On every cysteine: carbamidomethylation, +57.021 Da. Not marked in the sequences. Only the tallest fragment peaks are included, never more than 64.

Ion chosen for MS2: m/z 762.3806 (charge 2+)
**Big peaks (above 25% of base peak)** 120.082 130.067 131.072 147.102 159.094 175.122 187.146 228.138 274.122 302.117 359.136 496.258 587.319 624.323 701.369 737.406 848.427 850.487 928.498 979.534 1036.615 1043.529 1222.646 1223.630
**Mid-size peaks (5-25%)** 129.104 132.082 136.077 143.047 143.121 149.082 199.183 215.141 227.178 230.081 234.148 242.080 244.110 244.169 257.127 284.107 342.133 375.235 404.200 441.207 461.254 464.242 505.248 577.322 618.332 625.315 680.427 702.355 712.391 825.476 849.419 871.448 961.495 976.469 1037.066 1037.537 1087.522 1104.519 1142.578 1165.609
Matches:
* DWGWEILQSFSR	99%
Mods: none
Share of listed intensity explained: 38%
Cleavages seen: 8 of 11
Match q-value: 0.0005
Protein: Endoplasmic reticulum mannosyl-oligosaccharide 1,2-alpha-mannosidase (MAN1B1, Q9UKM7)
Measured neutral mass: 1522.747 Da
Order not shown by the fragments: D1-W2, S9-S11
Annotated peaks:
- 120.082: imm(F)
- 159.094: imm(W)
- 175.122: y1+
- 274.122: a2+
- 284.107: b2-H2O+
- 302.117: b2+
- 359.136: b3+
- 496.258: y4+
- 624.323: y5+
- 737.406: y6+
- 850.487: y7+
- 979.534: y8+
- 1165.609: y9+
- 1222.646: y10+

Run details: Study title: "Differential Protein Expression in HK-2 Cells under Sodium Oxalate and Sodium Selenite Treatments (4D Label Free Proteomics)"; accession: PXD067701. The origin of the sample is Homo sapiens. Sample conditions: strain: HK-2; material: cells. The digesting enzyme was trypsin. Spectra were recorded on Q Exactive using HCD fragmentation.